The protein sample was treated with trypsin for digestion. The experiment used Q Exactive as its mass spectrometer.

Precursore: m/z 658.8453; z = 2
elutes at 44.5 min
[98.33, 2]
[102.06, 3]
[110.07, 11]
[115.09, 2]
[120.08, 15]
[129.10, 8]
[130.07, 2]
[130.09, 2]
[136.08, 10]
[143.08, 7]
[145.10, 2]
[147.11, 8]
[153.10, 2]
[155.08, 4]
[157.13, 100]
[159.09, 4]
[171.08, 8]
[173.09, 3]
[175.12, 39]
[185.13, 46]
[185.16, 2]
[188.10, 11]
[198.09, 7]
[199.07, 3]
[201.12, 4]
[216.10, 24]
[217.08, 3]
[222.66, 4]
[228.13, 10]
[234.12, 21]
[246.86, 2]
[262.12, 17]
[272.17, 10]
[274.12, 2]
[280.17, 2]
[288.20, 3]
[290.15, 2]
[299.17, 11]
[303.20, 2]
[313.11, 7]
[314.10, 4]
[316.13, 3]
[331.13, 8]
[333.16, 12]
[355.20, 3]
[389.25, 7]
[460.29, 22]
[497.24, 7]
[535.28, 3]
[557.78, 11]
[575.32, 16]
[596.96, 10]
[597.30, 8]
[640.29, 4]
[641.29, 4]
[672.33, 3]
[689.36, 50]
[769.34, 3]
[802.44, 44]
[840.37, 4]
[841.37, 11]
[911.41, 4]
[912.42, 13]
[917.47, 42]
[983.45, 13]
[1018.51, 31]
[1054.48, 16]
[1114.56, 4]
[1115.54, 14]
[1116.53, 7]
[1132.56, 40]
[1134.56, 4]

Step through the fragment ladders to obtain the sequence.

The precursor's neutral mass is 1315.676 Da, given m/z 658.8453 and charge 2+.

Series: y; read from: C-terminus; start: water plus a proton (19.018):
y1 175.12: +156.10 = R
y2 288.20: +113.08 = L/I
y3 389.25: +101.05 = T
y4 460.29: +71.04 = A
y5 575.32: +115.03 = D
y6 689.36: +114.04 = N
y7 802.44: +113.08 = L/I
y8 917.47: +115.03 = D
y9 1018.51: +101.04 = T
y10 1132.56: +114.05 = N
The last y ion falls 184.12 short of MH+, which corresponds to a mass that would fit A + L/I

b ladder from the N-terminus, baseline proton = 1.007:
b2 185.13: +184.12 = a mass that would fit A + L/I
b3 299.17: +114.04 = N

Together the steps give [184.12 Da]NTDLNDATLR, with each open stretch written as its mass. L is written for L/I.

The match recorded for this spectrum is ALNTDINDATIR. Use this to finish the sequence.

- AL: calculated 184.121, observed 184.12
Whole peptide: calculated 1315.673 Da, measured 1315.676.

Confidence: 99%
Interpreted peaks: {"145.10": "int AT-28", "155.08": "int AT-18", "157.13": "a2", "173.09": "int AT", "175.12": "y1", "185.13": "b2", "188.10": "int NT-28", "198.09": "int NT-18", "199.07": "int TD-18", "216.10": "int NT", "217.08": "int TD", "228.13": "int LN", "288.20": "y2", "299.17": "b3", "313.11": "int NTD-18", "331.13": "int NTD", "389.25": "y3", "460.29": "y4", "497.24": "b5-18", "557.78": "y10-18(2+)", "575.32": "y5", "672.33": "y6-17", "689.36": "y6", "802.44": "y7", "840.37": "b8-17", "911.41": "b9-17", "917.47": "y8", "1018.51": "y9", "1114.56": "y10-18", "1115.54": "y10-17", "1132.56": "y10"}